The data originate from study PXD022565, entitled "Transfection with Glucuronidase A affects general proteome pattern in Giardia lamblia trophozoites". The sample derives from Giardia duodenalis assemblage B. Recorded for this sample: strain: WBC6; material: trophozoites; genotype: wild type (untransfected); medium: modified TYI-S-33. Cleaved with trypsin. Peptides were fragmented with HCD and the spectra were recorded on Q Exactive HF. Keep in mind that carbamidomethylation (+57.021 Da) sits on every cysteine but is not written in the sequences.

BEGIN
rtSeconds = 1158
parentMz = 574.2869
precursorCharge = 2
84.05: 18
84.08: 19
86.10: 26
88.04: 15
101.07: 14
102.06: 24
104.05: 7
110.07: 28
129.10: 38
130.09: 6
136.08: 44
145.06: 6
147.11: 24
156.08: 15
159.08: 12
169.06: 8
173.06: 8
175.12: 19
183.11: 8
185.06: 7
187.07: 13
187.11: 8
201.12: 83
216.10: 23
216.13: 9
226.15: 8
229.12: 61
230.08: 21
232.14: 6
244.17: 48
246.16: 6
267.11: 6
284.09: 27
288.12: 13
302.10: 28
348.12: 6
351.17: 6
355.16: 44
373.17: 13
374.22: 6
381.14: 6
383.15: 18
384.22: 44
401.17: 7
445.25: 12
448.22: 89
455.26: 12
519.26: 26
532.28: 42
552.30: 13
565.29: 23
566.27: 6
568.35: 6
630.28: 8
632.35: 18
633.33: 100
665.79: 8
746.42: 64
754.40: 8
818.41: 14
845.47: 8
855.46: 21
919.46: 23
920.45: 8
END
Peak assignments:
y1 +K	147.11
y3 +GM[Oxidation]	351.17
y4 +P	448.22
y5 +A	519.26
y6 +L	632.35
y8 +GE	818.41
y9 +T	919.46
b2 +VE	229.12
y1-H2O	129.10
y1-NH3	130.09
y4-CH4SO	384.22
y5-CH4SO	455.26
y6-CH4SO	568.35
y8-CH4SO	754.40
y9-CH4SO	855.46
a2	201.12
int ETG	288.12
immonium E-H2O	84.05
immonium K-NH3	84.08
immonium L/I	86.10
immonium E	102.06
immonium M	104.05
Proposed peptides: {"VETGELAPGM[Oxidation]K": 0.99}
Chemical formula: C48H82N12O18S
Precursor mass error: +0.1 ppm
Explained intensity: 43%
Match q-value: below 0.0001
Protein's organism: Giardia duodenalis
Measured neutral mass: 1146.559 Da